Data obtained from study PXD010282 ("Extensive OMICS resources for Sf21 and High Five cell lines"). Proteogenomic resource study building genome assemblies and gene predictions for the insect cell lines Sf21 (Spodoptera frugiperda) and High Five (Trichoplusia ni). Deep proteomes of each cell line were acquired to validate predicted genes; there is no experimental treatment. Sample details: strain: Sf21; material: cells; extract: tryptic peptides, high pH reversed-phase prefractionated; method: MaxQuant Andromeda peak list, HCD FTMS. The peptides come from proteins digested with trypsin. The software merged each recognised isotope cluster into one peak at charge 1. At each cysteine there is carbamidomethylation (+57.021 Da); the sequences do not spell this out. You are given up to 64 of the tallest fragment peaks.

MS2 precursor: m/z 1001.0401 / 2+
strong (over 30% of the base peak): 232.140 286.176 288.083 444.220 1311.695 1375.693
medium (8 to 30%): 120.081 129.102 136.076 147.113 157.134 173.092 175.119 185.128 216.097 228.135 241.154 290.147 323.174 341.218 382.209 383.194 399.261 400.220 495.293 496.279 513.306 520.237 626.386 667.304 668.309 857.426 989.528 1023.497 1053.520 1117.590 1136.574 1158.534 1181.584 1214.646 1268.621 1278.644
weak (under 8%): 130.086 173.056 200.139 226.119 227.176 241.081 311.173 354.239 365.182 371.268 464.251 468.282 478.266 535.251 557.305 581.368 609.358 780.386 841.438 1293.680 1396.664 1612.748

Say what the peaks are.
y1 +K = 147.113 | y7 = 841.438 | y9 +PD = 1053.520 | y11 +GA = 1181.584 | y12 +P = 1278.644 | y13 +P = 1375.693 | b2 +TA = 173.092 | b3 +L = 286.176 | b4 +L = 399.261 | b5 +N = 513.306 | b6 +I = 626.386 | y1-H2O = 129.102 | y1-NH3 = 130.086 | y4-CH4SO = 464.251 | y9-CH4SO = 989.528 | y11-CH4SO = 1117.590 | y12-CH4SO = 1214.646 | y13-CH4SO = 1311.695 | b5-H2O = 495.293 | b5-NH3 = 496.279 | b6-NH3 = 609.358 | a4 = 371.268 | int(PGA) = 226.119 | int(LLN) = 341.218 | int(PPGAPD) = 535.251 | Imm-F = 120.081

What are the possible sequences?
TALLNIPPGAPDLSIM(ox)SFK, 0.99

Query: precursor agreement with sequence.
Computed m/z 1001.0399, giving +0.2 ppm error.

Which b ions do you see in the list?
b2, b3, b4, b5 and b6.

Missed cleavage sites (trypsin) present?
No missed sites.